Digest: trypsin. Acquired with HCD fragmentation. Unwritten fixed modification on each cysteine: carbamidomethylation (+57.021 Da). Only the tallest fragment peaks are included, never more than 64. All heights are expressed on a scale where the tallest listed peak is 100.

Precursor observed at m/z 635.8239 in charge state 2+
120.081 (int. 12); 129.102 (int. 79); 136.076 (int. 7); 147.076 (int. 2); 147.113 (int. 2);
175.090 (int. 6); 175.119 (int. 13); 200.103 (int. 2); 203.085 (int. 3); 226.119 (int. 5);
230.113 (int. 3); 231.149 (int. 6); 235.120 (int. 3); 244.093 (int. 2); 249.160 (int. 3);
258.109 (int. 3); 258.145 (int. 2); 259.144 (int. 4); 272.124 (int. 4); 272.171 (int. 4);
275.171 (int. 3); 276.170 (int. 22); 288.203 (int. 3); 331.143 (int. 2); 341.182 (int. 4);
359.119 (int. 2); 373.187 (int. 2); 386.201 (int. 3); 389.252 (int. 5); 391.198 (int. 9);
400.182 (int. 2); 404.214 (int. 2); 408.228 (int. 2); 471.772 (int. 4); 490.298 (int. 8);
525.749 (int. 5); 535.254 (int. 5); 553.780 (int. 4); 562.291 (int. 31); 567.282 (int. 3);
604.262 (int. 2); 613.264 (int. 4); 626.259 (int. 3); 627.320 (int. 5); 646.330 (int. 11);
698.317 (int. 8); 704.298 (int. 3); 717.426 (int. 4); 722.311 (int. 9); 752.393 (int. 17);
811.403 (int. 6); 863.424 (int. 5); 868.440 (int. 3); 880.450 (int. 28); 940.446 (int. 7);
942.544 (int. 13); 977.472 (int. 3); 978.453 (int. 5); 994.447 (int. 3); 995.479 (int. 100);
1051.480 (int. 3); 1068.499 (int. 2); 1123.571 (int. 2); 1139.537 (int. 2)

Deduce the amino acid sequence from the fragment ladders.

The precursor is at m/z 635.8239, its charge is 2+, and its neutral mass is 1269.633 Da.

y ions read from the C-terminal end; the starting point is water plus a proton (19.018):
y1 175.119: +156.101 = R
y2 288.203: +113.084 = L/I
y3 389.252: +101.049 = T
y4 490.298: +101.046 = T
y6 752.393: +262.095 = possibly D + F, or M + M
y7 880.450: +128.057 = Q
y8 995.479: +115.029 = D
y9 1123.571: +128.092 = K
Interval from the last y ion to the full peptide (MH+): 147.07 = F

b ions, from the N-terminus, starting at a proton (1.007):
b2 276.170: +275.163 = possibly F + K
b3 391.198: +115.028 = D

Result: FKDQ<gap 262.095>TTLR, incomplete where a mass is shown. Mass does not tell L from I, so L stands for either.

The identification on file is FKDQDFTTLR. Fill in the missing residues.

- DF: calculated 262.095, observed 262.095
Peptide mass: 1269.635 Da (calculated).

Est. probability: 99%
Assigned peaks:
995.479 y8
562.291 y9 2+
880.450 y7
276.170 b2
752.393 y6
175.119 y1
120.081 immonium F
391.198 b3
490.298 y4
978.453 y8-NH3
863.424 y7-NH3
389.252 y3
259.144 b2-NH3
553.780 y9-NH3 2+
977.472 y8-H2O
288.203 y2
373.187 b3-H2O
1123.571 y9
359.119 internal DQD
244.093 internal DQ